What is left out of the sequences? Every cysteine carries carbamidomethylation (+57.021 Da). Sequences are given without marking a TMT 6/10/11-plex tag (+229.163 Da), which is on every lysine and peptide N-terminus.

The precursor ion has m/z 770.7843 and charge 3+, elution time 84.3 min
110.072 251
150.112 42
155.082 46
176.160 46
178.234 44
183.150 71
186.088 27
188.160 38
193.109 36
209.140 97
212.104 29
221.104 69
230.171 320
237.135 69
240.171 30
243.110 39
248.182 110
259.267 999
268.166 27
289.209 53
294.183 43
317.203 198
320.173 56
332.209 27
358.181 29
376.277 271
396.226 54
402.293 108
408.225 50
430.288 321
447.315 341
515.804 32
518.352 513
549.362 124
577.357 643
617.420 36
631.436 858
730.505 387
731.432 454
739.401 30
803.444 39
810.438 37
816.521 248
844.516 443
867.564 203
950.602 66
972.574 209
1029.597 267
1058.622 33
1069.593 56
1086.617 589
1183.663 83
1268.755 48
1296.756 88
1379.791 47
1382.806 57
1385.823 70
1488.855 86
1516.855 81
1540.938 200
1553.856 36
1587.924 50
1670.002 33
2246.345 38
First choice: SIFPGIQGGPLM[+15.9949]HVIAAK, 0.99
Modifications: oxidation on M12
Calculated monoisotopic mass: 2309.3335 Da
Mass error: -1.1 ppm
Intensity explained: 77%
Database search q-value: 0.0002
Protein match: Serine hydroxymethyltransferase (glyA, P39148)
Neutral mass: 2309.331 Da
Order taken from the database: P4-G5
Fragment ions: y1 = 376.277; y2 = 447.315; y3 = 518.352; y4 = 631.436; y5 = 730.505; y6 = 867.564; b1 = 317.203; b2 = 430.288; b3 = 577.357; b5 = 731.432; b6 = 844.516; b7 = 972.574; b8 = 1029.597; b9 = 1086.617; b10 = 1183.663; b11 = 1296.756; y7-64 = 950.602; y15-64 = 1670.002; b9-17 = 1069.593; b12-64 = 1379.791; b13-64 = 1516.855; a1 = 289.209; a2 = 402.293; a3 = 549.362; a6 = 816.521; a9 = 1058.622; a11 = 1268.755; int. PG = 155.082; int. QG = 186.088; int. HV-28 = 209.140; int. GGP = 212.104; int. HV = 237.135; int. QGG = 243.110; int. PGI = 268.166; int. PLM[+15.9949] = 358.181; int. PGIQ = 396.226; immonium H = 110.072; intact tag = 230.171

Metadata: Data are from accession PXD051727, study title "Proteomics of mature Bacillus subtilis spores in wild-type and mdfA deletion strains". Taxon: Bacillus subtilis PY79. Recorded for this sample: strain: PY79; material: mature spores; extract: high pH reversed-phase peptide fraction; fraction: 8. The digest was prepared with trypsin. The spectra were recorded on Orbitrap Fusion.